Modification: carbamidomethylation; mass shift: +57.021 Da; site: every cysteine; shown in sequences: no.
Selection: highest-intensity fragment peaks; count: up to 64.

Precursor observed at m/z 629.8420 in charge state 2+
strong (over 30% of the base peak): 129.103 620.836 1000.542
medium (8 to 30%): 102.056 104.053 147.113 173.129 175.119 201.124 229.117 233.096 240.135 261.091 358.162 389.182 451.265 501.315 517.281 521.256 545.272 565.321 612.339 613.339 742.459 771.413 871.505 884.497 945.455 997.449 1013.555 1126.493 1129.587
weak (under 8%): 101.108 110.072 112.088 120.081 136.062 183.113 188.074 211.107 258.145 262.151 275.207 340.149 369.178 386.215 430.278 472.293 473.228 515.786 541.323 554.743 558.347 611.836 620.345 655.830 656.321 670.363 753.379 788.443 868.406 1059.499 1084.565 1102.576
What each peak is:
- y1 +R, 175.119
- y4 +INR, 558.347
- y6 +TE, 788.443
- y7++ +L, 451.265
- y8++ +E, 515.786
- y9++ +V, 565.321
- b2 +EV, 229.117
- b3 +E, 358.162
- b9, 1084.565
- y4-NH3, 541.323
- y5-NH3, 670.363
- y6-NH3, 771.413
- y7-NH3, 884.497
- b2-H2O, 211.107
- b3-H2O, 340.149
- a1, 102.056
- a2, 201.124
- precursor-H2O++, 620.836
- int(ELTE), 473.228
- imm R-NH3, 112.088
Call: EVELTEINRR - high, 99%
Modified residues: none; Formula: C52H91N17O19; Monoisotopic mass: 1257.6677 Da; Precursor mass error: +1.4 ppm; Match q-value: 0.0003; Protein's organism: Mus musculus; Order taken from the database: T5-E6, I7-R9
Likely co-fragmented peptide: KEEELQAALAR, 2+, precursor 629.34. Ions: b2 258.145, y4 430.278, y5 501.315, y7 742.459, y8 871.505, y9 1000.542, y10 1129.587

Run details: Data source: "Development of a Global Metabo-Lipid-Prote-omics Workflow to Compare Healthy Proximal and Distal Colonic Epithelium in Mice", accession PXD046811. The biological material was derived from Mus musculus. Conditions of this sample: genotype: wild type; health: healthy. Protease: trypsin. MS2 spectra: HCD, acquired on Q Exactive HF-X.